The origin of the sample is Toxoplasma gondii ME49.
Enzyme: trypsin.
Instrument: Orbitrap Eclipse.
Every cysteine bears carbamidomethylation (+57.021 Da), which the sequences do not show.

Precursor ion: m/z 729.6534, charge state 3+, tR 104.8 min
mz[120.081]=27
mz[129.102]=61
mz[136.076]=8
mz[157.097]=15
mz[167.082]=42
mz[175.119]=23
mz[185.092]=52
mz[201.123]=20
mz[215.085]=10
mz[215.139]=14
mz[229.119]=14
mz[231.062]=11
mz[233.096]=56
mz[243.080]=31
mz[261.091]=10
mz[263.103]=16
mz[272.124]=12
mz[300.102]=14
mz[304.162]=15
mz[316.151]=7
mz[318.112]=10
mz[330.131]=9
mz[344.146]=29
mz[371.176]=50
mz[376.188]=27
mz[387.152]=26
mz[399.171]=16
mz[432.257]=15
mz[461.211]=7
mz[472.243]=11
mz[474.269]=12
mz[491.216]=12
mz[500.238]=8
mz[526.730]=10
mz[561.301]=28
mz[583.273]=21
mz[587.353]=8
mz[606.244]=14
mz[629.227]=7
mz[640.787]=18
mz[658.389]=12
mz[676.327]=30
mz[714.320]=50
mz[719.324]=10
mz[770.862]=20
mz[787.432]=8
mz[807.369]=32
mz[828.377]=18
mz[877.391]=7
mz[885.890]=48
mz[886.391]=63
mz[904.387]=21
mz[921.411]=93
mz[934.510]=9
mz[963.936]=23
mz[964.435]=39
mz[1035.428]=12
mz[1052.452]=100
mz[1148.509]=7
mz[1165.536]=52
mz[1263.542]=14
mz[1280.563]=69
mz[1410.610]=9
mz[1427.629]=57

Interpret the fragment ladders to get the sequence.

The precursor m/z of 729.6534 at charge 3+ translates to a neutral mass of 2185.938 Da.

With water plus a proton (19.018) as the starting point, the y ladder from the C-terminus reads:
y1 175.119: +156.101 = R
y2 304.162: +129.043 = E
y3 432.257: +128.095 = K
y4 561.301: +129.044 = E
y5 676.327: +115.026 = D
y6 807.369: +131.042 = M
y7 921.411: +114.042 = N
y8 1052.452: +131.041 = M
y9 1165.536: +113.084 = L/I
y10 1280.563: +115.027 = D
y11 1427.629: +147.066 = F
MH+ - last y ion: 759.32 = an unassigned stretch

Beginning at a proton (1.007), read the b ions from the N-terminus:
b2 261.091: +260.084 = a gap that may be E + M (this step gives no order)
b3 318.112: +57.021 = G

Given the precursor mass, the b ion at 318.112 and the y ion at 1427.629 break bonds that are 442.21 apart: an unassigned stretch

So far the sequence reads <gap 260.084>G<gap 442.21>FDLMNMDEKER, with masses in place of the unread parts. Read L as L or I.

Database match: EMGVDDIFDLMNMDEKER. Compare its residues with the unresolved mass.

Gap 260.084 -> EM (260.083)
Gap 442.21 -> VDDI (442.206)
Whole peptide: calculated 2185.933 Da, measured 2185.938.

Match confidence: confident
Ion assignments:
175.119 → y1
304.162 → y2
432.257 → y3
561.301 → y4
676.327 → y5
807.369 → y6
921.411 → y7
461.211 → y7 2+
1052.452 → y8
526.730 → y8 2+
1165.536 → y9
583.273 → y9 2+
1280.563 → y10
640.787 → y10 2+
1427.629 → y11
714.320 → y11 2+
770.862 → y12 2+
828.377 → y13 2+
885.890 → y14 2+
963.936 → y16 2+
261.091 → b2
318.112 → b3
904.387 → y7-NH3
1035.428 → y8-NH3
1148.509 → y9-NH3
1263.542 → y10-NH3
1410.610 → y11-NH3
243.080 → b2-H2O
300.102 → b3-H2O
399.171 → b4-H2O
629.227 → b6-H2O
233.096 → a2
129.102 → GV-CO internal
157.097 → GV internal
201.123 → DI-CO internal
229.119 → DI internal
231.062 → DD internal
263.103 → FD internal
272.124 → GVD internal
330.131 → VDD internal
344.146 → DDI internal
376.188 → DIF internal
387.152 → GVDD internal
491.216 → DDIF internal
120.081 → imm F
886.391 → y14 2+ isotope
964.435 → y16 2+ isotope